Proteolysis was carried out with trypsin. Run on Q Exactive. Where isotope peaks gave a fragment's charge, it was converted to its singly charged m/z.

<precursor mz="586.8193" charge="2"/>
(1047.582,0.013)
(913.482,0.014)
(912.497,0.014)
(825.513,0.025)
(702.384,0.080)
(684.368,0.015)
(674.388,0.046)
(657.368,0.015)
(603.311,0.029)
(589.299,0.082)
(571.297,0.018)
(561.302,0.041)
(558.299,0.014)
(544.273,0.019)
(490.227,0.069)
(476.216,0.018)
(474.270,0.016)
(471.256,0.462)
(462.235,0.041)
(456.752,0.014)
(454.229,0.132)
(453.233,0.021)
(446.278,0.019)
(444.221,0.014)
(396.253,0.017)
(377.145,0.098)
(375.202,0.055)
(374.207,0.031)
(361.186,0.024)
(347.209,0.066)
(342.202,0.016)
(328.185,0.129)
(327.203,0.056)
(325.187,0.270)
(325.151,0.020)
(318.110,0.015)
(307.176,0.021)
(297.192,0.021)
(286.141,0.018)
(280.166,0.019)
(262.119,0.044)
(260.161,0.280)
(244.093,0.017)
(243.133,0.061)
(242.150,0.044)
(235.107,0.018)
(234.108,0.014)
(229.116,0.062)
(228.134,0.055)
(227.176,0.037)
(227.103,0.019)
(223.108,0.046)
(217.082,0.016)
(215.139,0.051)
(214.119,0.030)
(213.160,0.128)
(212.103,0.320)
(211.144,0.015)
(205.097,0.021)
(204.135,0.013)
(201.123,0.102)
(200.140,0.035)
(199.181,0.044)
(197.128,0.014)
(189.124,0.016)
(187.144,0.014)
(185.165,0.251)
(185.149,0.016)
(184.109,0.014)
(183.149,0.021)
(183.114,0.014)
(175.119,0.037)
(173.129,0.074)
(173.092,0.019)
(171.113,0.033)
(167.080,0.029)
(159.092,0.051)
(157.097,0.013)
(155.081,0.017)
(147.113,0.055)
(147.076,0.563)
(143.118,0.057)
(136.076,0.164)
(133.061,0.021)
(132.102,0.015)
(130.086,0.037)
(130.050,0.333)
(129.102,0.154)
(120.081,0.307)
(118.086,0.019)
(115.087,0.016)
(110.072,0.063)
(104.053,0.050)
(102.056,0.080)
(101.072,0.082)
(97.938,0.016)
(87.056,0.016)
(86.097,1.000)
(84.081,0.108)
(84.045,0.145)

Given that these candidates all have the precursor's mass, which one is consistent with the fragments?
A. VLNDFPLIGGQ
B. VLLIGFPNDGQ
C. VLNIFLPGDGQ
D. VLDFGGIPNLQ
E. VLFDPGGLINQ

VLDFGGIPNLQ, labeled D.

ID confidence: very high
Fragment matches: 84.045 [imm(Q-NH3)]; 86.097 [imm(L/I)]; 87.056 [imm(N)]; 101.072 [imm(Q)]; 120.081 [imm(F)]; 130.050 [y1-NH3]; 143.118 [internal-GI-CO]; 147.076 [y1]; 171.113 [internal-GI]; 183.149 [internal-IP-CO]; 184.109 [internal-PN-CO]; 185.165 [a2]; 200.140 [internal-NL-CO]; 201.123 [internal-LD-CO]; 205.097 [internal-FG]; 211.144 [internal-IP]; 212.103 [internal-PN]; 213.160 [b2]; 228.134 [internal-NL]; 229.116 [internal-LD]; 242.150 [y2-H2O]; 243.133 [y2-NH3]; 260.161 [y2]; 262.119 [internal-FGG]; 325.187 [internal-IPN]; 328.185 [b3]; 374.207 [y3]; 375.202 [internal-FGGI]; 377.145 [internal-DFGG]; 454.229 [y4-NH3]; 471.256 [y4]; 561.302 [a6]; 589.299 [b6]; 674.388 [a7]; 684.368 [b7-H2O]; 702.384 [b7]; 913.482 [b9]